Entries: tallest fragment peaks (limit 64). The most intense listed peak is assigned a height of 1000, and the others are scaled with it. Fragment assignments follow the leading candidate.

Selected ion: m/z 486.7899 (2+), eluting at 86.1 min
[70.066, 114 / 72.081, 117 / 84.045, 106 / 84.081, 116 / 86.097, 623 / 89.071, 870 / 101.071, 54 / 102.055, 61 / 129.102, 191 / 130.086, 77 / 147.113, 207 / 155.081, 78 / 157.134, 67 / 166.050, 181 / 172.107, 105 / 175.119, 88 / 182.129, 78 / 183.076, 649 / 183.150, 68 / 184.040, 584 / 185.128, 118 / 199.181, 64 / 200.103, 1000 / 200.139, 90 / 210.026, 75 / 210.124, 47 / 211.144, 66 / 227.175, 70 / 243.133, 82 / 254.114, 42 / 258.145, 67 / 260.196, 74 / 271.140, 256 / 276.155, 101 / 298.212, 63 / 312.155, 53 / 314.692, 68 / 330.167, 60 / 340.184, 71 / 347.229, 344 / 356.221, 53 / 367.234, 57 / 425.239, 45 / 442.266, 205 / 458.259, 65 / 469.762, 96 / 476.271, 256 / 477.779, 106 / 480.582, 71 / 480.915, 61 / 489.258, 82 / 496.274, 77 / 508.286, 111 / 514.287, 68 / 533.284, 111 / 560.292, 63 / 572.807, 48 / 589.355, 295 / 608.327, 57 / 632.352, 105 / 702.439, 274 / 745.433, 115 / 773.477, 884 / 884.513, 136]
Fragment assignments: 147.11 -> y1 +K; 260.20 -> y2 +L; 347.23 -> y3 +S; 476.27 -> y4 +E; 589.36 -> y5 +L; 702.44 -> y6 +L; 773.48 -> y7 +A; 200.10 -> b2 +AQ; 271.14 -> b3 +A; 129.10 -> y1-H2O; 130.09 -> y1-NH3; 458.26 -> y4-H2O; 884.51 -> y8-NH3; 442.27 -> y8-H2O 2+; 183.08 -> b2-NH3; 254.11 -> b3-NH3; 172.11 -> a2; 477.78 -> prec-H2O 2+; 157.13 -> int. AL-CO; 185.13 -> int. AL; 199.18 -> int. LL-CO; 227.18 -> int. LL; 243.13 -> int. LE; 298.21 -> int. ALL; 312.16 -> int. LES-H2O; 330.17 -> int. LES; 356.22 -> int. LLE; 84.05 -> immonium E-H2O; 84.08 -> immonium K-NH3; 86.10 -> immonium L/I; 101.07 -> immonium Q; 102.06 -> immonium E
Possible peptides:
* AQALLESLK 99%
PTMs: none | Formula: C43H77N11O14 | Monoisotopic mass: 971.5651 Da | Precursor error: +0.1 ppm | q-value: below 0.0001 | Measured neutral mass: 971.565 Da | Stretches of unproven order: A1-Q2

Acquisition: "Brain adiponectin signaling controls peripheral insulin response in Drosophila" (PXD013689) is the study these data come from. The sample analysed here came from Drosophila melanogaster. Anti-Myc µMACS immunoprecipitation from whole larval lysate, SDS elution, trypsin digestion, nanoLC-MS/MS on EASY-nLC 1000 with Q Exactive Plus; Mascot/Proline identification, spectral-count quantification with an edgeR negative-binomial test. Conditions of this sample: material: whole larvae lysate; extract: anti-Myc immunoprecipitation. Peptides were generated by digestion with trypsin.